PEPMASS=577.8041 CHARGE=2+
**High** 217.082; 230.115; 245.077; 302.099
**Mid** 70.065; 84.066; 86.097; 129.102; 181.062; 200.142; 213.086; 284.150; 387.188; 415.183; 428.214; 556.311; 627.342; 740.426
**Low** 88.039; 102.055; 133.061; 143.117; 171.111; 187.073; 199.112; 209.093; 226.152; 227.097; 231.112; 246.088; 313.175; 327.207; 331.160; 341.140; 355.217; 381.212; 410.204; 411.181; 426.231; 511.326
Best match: DEGLIAKPTPN 0.99
PTMs: none
Molecular formula: C50H83N13O18
Backbone bonds with an ion: 9 of 10
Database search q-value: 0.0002
Protein: Ornithine aminotransferase, mitochondrial (410582, A0A7M7IW91)
Protein positions: 447-457
Protein's organism: Apis mellifera
What each peak is: 70.065 [imm P], 86.097 [imm L/I], 88.039 [a1], 102.055 [imm E], 133.061 [y1], 143.117 [int(GL-28)], 171.111 [int(GL)], 187.073 [int(EG)], 200.142 [int(AK)], 213.086 [y2-17], 217.082 [a2], 226.152 [int(KP)], 230.115 [y2], 245.077 [b2], 302.099 [b3], 327.207 [int(KPT)], 331.160 [y3], 387.188 [a4], 410.204 [y4-18], 411.181 [y4-17], 415.183 [b4], 428.214 [y4], 556.311 [y5], 627.342 [y6], 740.426 [y7]

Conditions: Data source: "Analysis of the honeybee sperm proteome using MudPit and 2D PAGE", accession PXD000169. The sample was prepared from Apis mellifera. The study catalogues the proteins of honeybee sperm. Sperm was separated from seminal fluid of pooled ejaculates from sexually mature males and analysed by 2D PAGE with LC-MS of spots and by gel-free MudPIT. Sample conditions: material: sperm; time: adult male, 2-3 weeks after emergence; method: MudPIT, strong cation exchange then C18, Agilent QTOF. Proteolytic enzyme: trypsin.